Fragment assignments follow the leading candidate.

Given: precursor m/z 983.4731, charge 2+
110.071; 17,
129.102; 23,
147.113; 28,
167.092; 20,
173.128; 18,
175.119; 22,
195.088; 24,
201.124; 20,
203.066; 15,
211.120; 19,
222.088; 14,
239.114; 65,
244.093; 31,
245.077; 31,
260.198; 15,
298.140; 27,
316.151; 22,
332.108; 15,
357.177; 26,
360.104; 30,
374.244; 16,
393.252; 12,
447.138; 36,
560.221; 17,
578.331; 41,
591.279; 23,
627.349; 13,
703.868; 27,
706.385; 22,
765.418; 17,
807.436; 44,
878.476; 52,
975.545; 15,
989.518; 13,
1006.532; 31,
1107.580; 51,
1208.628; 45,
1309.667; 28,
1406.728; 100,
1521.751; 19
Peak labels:
1406.73,y13
878.48,y8
1107.58,y10
1208.63,y11
807.44,y7
578.33,y5
447.14,internal SDED
1006.53,y9
245.08,internal DE
360.10,internal DED
147.11,y1
1309.67,y12
703.87,y13^2
298.14,b3-18
129.10,y1-18
316.15,b3
706.39,y6
201.12,b2
1521.75,y14
173.13,a2
560.22,b5
374.24,y3
203.07,internal SD
260.20,y2
332.11,internal SDE
Best hit: LSDEDPTTTQATQGFNIK [near certain]
PTMs: none
Elemental formula: C83H132N22O33
Calculated monoisotopic mass: 1964.9327 Da
Precursor mass error: -0.5 ppm
Order not fixed by the main ion series: L1-S2, G14-F15

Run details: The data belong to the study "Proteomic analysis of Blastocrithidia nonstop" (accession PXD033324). Sample details: organism: Blastocrithidia nonstop; strain: p57; material: cells; extract: tryptic peptides (FASP). Enzyme used for proteolysis: trypsin. The fragmentation method was HCD, and the measurements were made on LTQ Orbitrap Elite.